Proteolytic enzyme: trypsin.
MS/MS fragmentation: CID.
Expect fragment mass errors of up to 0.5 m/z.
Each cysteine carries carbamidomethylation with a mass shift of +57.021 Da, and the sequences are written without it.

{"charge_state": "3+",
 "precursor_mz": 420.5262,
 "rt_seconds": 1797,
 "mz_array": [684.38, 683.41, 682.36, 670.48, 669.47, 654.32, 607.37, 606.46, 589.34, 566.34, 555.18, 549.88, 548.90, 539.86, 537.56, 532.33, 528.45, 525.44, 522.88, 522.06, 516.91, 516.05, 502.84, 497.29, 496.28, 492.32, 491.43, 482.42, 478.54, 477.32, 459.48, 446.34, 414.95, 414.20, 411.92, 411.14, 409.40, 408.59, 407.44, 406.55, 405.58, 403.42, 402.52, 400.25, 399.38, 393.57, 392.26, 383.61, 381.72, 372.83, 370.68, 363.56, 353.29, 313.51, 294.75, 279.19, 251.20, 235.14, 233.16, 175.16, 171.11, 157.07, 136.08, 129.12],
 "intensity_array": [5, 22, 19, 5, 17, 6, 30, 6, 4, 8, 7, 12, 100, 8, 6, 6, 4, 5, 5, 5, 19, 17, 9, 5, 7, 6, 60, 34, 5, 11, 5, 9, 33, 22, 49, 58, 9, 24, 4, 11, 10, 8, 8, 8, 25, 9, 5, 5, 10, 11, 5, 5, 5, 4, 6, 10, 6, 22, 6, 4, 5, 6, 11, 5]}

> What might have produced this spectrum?
YDEM[+15.9949]VEAMKK (confident, 99%)

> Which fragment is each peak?
- 406.55: y3
- 477.32: y4
- 606.46: y5
- 491.43: y8²⁺
- 548.90: y9²⁺
- 279.19: b2
- 654.32: b5
- 414.95: precursor-H2O³⁺

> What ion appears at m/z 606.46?
The signal at m/z 606.46 corresponds to y5, namely the last 5 residues (EAMKK), charge 1+.

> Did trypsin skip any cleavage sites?
No cut occurred after K9, so the count is 1.

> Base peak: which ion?
m/z 548.90 is due to y9²⁺, that is, the last 9 residues (DEMVEAMKK), charge 2+.